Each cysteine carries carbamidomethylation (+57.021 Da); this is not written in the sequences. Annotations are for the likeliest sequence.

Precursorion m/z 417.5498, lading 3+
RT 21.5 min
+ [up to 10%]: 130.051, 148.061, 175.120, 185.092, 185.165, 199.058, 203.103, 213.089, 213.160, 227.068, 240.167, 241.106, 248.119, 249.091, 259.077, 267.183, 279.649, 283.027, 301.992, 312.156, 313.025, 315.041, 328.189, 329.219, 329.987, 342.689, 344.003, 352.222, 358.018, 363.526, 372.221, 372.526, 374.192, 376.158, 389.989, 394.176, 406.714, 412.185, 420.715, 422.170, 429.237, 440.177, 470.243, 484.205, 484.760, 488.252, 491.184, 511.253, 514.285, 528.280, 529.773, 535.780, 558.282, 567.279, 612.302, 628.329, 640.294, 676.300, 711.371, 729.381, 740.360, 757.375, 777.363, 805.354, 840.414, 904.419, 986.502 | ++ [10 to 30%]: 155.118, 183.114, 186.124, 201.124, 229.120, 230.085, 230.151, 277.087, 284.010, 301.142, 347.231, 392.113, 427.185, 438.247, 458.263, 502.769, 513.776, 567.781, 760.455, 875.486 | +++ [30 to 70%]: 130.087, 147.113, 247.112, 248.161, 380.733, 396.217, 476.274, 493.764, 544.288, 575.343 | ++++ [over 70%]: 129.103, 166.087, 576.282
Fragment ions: y1 +K at 147.11, y2 +T at 248.16, y3 +V at 347.23, y4 +E at 476.27, y5 +V at 575.34, y6++ +K at 352.22, y7 +G at 760.46, y7++ at 380.73, y8 +D at 875.49, y8++ at 438.25, y9++ +E at 502.77, y10++ +M[+15.9949] at 576.28, b2 +VM[+15.9949] at 247.11, b3 +E at 376.16, b4 +D at 491.18, b6 +GK at 676.30, b8 +VE at 904.42, y1-H2O at 129.10, y1-NH3 at 130.09, y2-H2O at 230.15, y3-H2O at 329.22, y4-H2O at 458.26, y7-NH3++ at 372.22, y8-H2O++ at 429.24, y9-H2O++ at 493.76, y10-CH4SO++ at 544.29, y10-H2O++ at 567.28, b2-CH4SO at 183.11, b3-CH4SO at 312.16, b4-CH4SO at 427.19, b5-CH4SO at 484.21, b6-CH4SO at 612.30, b7-CH4SO at 711.37, b8-CH4SO at 840.41, p-CH4SO+++ at 396.22, int(GK) at 186.12, int(VT) at 201.12, int(VE) at 229.12, int(M[+15.9949]E-CO) at 249.09, int(M[+15.9949]E-H2O) at 259.08, int(M[+15.9949]E) at 277.09, int(VEV) at 328.19, int(M[+15.9949]ED) at 392.11
Rank 1: VM[+15.9949]EDGKVEVTK, probability 0.99
Modified residues: oxidation on M2; Precursor error: +4.1 ppm; Bond coverage: 10 of 10; From protein: cGMP-dependent protein kinase 1 (PRKG1, Q13976); Residues: 142-152; Species: Homo sapiens; Measured neutral mass: 1249.628 Da; Order not shown by the fragments: none

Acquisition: Taxonomy: Homo sapiens. The spectra were recorded with HCD fragmentation.